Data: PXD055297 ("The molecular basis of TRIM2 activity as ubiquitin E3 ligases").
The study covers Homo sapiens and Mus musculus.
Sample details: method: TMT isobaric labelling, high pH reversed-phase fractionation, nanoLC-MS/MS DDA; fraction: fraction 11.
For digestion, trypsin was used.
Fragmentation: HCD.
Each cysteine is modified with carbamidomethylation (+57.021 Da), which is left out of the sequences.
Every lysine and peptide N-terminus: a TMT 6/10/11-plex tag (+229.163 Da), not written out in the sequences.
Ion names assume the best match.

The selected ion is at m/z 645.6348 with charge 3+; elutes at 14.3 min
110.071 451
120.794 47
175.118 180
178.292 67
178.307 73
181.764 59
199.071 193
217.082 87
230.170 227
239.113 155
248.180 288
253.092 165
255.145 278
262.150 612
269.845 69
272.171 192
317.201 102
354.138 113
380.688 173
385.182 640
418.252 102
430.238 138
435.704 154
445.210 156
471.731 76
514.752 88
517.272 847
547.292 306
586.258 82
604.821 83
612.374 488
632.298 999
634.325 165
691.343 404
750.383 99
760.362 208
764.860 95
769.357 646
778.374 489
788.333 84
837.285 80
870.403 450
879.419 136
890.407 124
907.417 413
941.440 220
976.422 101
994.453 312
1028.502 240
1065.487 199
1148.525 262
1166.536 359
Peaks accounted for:
175.118	y1
272.171	y2
430.238	y4
517.272	y5
632.298	y6
769.357	y7
385.182	y7++
870.403	y8
435.704	y8++
941.440	y9
317.201	b1
418.252	b2
547.292	b3
634.325	b4
691.343	b5
778.374	b6
907.417	b7
994.453	b8
1065.487	b9
1166.536	b10
255.145	y2-NH3
760.362	b6-H2O
1148.525	b10-H2O
750.383	a6
879.419	a7
199.071	internal ES-H2O
217.082	internal ES
239.113	internal TH
253.092	internal HD
354.138	internal THD
110.071	immonium H
230.170	whole tag
Peptide: STESGSESATHDSSAPR
Certainty: 0.99
Mods: only the fixed ones
Monoisotopic mass: 1933.8816 Da
Share of listed intensity explained: 76%
Cleavages seen: 15 of 16
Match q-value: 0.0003
Specificity: one end was not made by the enzyme
Order not fixed by the main ion series: S14-A15